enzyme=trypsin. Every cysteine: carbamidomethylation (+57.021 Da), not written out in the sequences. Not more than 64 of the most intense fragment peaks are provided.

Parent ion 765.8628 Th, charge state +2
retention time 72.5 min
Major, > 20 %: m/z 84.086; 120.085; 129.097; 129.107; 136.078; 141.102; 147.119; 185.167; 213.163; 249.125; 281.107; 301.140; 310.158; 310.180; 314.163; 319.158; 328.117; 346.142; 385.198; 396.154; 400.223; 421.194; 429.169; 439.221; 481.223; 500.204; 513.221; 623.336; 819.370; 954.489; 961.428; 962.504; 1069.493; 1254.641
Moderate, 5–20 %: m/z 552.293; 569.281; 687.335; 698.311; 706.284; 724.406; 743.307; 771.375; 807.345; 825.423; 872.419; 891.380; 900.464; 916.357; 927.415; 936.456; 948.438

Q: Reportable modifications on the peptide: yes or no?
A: Modifications to report: none.

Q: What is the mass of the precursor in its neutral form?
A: 1529.711 Da, which is the difference m/z − 1.00728 multiplied by 2.

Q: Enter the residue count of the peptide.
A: Residues: 13.

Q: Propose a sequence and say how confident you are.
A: FEGKDETTALEYK
Conf.: almost certain, 99%

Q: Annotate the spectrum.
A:
a_2+: 249.13
y_2+: 310.18
y_3+: 439.22
y_8+: 954.49
imm. Y: 136.08
b_9-H2O+: 961.43
y_9+: 1069.49
b_9-H2O++: 481.22
y_5+: 623.34
y_11+: 1254.64
y_4+: 552.29
b_7+: 807.35
y_7+: 825.42
b_8-NH3+: 891.38
y_8-H2O+: 936.46

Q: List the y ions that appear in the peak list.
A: y2, y3, y4, y5, y7, y8, y9 and y11.

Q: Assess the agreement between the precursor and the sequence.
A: We calculate m/z 765.8698, so the error is -9.1 ppm.

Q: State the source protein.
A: Phospho-sugar mutase (AA973_05785, A0A1A9H9J3, Helicobacter pylori), residues 437 to 449; it is shared, with other genes numbering 25.